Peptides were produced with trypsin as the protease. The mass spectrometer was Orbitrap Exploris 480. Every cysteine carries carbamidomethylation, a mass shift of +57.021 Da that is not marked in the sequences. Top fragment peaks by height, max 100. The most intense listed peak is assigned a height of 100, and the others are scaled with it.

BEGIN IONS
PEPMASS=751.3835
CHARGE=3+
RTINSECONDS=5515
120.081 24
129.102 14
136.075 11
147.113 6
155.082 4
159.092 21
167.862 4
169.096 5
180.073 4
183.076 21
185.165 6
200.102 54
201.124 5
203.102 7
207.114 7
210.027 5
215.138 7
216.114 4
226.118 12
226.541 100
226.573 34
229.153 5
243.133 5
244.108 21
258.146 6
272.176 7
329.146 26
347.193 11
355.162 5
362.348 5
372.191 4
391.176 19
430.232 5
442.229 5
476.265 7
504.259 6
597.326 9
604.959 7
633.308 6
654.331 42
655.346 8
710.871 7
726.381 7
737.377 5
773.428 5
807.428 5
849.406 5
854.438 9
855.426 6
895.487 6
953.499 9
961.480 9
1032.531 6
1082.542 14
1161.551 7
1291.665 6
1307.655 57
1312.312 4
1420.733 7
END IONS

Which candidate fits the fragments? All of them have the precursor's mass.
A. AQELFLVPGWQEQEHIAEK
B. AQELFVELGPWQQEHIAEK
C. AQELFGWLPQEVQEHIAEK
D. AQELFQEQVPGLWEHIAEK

Candidate C.

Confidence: near certain, 99%
Assigned peaks: 147.113 = y1 | 347.193 = y3 | 597.326 = y5 | 726.381 = y6 | 854.438 = y7 | 953.499 = y8 | 1082.542 = y9 | 1307.655 = y11 | 654.331 = y11++ | 1420.733 = y12 | 710.871 = y12++ | 200.102 = b2 | 329.146 = b3 | 442.229 = b4 | 129.102 = y1-H2O | 258.146 = y2-H2O | 183.076 = b2-NH3 | 215.138 = int EL-CO | 216.114 = int GW-CO | 226.118 = int PQ | 243.133 = int EL | 244.108 = int GW | 355.162 = int PQE | 391.176 = int FGW | 504.259 = int LFGW | 120.081 = imm F | 159.092 = imm W